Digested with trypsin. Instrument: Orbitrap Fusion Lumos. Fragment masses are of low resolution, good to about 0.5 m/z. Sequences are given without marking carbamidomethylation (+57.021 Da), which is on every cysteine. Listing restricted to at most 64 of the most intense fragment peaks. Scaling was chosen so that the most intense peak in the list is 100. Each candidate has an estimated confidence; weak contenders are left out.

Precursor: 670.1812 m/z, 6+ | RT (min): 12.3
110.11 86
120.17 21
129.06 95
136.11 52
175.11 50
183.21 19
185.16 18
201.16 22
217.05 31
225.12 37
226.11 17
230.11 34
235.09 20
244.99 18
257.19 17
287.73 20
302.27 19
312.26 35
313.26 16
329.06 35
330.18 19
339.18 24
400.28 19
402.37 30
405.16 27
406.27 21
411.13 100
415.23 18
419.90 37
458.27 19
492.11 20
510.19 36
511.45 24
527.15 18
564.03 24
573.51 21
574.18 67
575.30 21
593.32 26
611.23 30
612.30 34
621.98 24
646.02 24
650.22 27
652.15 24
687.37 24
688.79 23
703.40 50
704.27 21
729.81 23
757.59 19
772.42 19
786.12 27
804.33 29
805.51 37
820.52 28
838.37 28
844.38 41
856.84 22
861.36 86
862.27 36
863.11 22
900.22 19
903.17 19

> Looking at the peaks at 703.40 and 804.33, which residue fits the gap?
The gap amounts to 100.93; the matching residue is threonine (T) at residue mass 101.05.

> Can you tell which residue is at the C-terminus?
Arginine (R)

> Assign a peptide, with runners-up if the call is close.
HSIGDTKVPFCLQSCVKPLKYAIAVNDLGTEYVHR
Estimated confidence: secure

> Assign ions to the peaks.
110.11 is Imm-H, 120.17 is Imm-F, 136.11 is Imm-Y, 175.11 is y1+, 225.12 is b2+, 287.73 is y4++, 312.26 is y2+, 411.13 is y3+, 419.90 is b8++, 510.19 is b5+, 574.18 is y4+, 575.30 is y4+ iso1, 611.23 is b6+, 621.98 is b11++, 687.37 is y12++ or y18+++, 703.40 is y5+, 704.27 is y5+ iso1, 786.12 is b14++, 804.33 is y6+, 838.37 is b8+, 861.36 is y7+, 862.27 is y7+ iso1

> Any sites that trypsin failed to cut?
missed=2; after K7 and K20.

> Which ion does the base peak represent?
It is y3+ at m/z 411.13: the last 3 residues (VHR), charge 1+.

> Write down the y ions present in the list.
y1, y2, y3, y4, y5, y6 and y7.